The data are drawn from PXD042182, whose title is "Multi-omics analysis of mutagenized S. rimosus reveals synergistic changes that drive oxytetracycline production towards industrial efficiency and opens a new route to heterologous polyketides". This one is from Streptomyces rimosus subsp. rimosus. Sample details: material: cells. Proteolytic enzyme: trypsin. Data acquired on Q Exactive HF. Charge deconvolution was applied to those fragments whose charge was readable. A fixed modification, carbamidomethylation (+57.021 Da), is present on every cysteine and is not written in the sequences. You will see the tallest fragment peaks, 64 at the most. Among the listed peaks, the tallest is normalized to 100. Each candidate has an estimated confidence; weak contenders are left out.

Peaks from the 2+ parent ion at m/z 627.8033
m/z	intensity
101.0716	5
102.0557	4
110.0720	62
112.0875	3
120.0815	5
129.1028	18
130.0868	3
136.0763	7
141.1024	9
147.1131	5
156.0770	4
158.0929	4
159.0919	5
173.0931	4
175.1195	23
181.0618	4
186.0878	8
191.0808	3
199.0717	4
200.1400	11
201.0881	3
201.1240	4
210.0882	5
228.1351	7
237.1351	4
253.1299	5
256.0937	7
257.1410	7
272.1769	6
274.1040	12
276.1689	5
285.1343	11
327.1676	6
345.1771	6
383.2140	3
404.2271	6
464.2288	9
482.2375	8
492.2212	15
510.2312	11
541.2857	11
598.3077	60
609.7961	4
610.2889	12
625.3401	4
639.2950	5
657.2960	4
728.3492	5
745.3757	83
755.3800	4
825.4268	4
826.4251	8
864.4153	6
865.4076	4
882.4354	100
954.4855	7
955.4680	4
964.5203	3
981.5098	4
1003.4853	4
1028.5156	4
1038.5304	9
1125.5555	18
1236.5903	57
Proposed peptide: ESGVHFGHQTR (0.99)
Chemical formula: C53H79N19O17; Explained intensity: 67%; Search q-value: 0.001; Protein's organism: Streptomyces rimosus; Specificity: one end was not made by the enzyme
Fragment annotation: y7 = 882.4354, y6 = 745.3757, imm(H) = 110.0720, y5 = 598.3077, y1 = 175.1195, y10 = 1125.5555, b5-H2O = 492.2212, b3 = 274.1040, b5 = 510.2312, y4 = 541.2857, int(HF) = 285.1343, y9 = 1038.5304, a5 = 482.2375, int(HF-CO) = 257.1410, b3-H2O = 256.0937, y3 = 404.2271, y7-H2O = 864.4153, imm(Q) = 101.0716, y2 = 276.1689, imm(F) = 120.0815, b6-H2O = 639.2950, y6-NH3 = 728.3492, b6 = 657.2960, y8 = 981.5098, a1 = 102.0557, y1-NH3 = 158.0929, b2-H2O = 199.0717, y7-NH3 = 865.4076, int(VH) = 237.1351, imm(R-NH3) = 112.0875